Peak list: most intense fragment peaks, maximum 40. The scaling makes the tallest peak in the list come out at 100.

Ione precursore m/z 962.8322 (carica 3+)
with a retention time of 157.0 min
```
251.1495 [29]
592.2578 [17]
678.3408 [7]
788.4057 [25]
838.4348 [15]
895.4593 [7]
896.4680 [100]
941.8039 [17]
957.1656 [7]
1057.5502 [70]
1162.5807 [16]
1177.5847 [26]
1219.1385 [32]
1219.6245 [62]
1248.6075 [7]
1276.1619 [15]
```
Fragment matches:
- y5, 678.3408
- y11, 1177.5847
- y12 +A, 1248.6075
- y23^2, 1219.6245
- y24^2 +L, 1276.1619
- precursor-NH3^3, 957.1656
Match: TPHLLAIQ(deam)SHVVFGHAGNSAAVFPMQR, probability 35%; alternatively TPHLLAIQSHVVFGHAGNSAAVFPMQR at M+1, probability 15%; alternatively anything else, probability 50%

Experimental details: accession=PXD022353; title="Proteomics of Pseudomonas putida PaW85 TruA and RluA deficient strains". Source organism: Pseudomonas putida KT2440. Experimental condition: strain: PaW85 (KT2440 isogenic); material: whole cells; genotype: wild type; medium: M9 glucose + casamino acids; time: mid-log phase. The sample was digested using trypsin. Instrument used: LTQ Orbitrap XL.